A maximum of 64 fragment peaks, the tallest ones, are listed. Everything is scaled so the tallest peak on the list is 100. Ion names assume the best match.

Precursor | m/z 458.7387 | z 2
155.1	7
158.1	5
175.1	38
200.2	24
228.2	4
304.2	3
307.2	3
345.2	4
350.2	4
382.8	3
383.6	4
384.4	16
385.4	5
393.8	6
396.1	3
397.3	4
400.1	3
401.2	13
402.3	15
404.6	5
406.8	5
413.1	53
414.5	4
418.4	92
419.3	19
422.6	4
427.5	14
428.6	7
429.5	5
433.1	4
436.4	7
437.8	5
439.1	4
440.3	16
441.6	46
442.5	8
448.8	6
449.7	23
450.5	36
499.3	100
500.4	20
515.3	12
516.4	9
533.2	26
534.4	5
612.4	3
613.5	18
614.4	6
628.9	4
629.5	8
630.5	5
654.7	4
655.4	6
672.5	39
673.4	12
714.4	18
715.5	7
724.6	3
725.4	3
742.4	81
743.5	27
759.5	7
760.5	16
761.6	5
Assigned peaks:
175.1	y1 +R
304.2	y2 +E
418.4	y3 +N
533.2	y4 +D
228.2	b2 +(cam)-GI
384.4	b3 +R
499.3	b4 +D
613.5	b5 +N
742.4	b6 +E
158.1	y1-NH3
401.2	y3-NH3
515.3	y4-H2O
725.4	b6-NH3
200.2	a2
714.4	a6
449.7	p-H2O++
385.4	b3 13C
419.3	y3 13C
500.4	b4 13C
534.4	y4 13C
614.4	b5 13C
743.5	b6 13C
Assignment: (cam)-GIRDNER, 65%

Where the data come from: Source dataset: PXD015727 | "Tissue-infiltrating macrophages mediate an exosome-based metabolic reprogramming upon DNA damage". The sample under study is from Mus musculus. Conditions of this sample: run type: fraction series; material: bone marrow-derived macrophage conditioned medium; medium: serum-free medium; time: 24 hours culture; extract: SDS-PAGE gel slices, in-gel trypsin digest. Digestion of the proteins employed trypsin. For these measurements the instrument was LTQ Orbitrap. Low-resolution MS/MS; allow 0.5 m/z on fragment masses.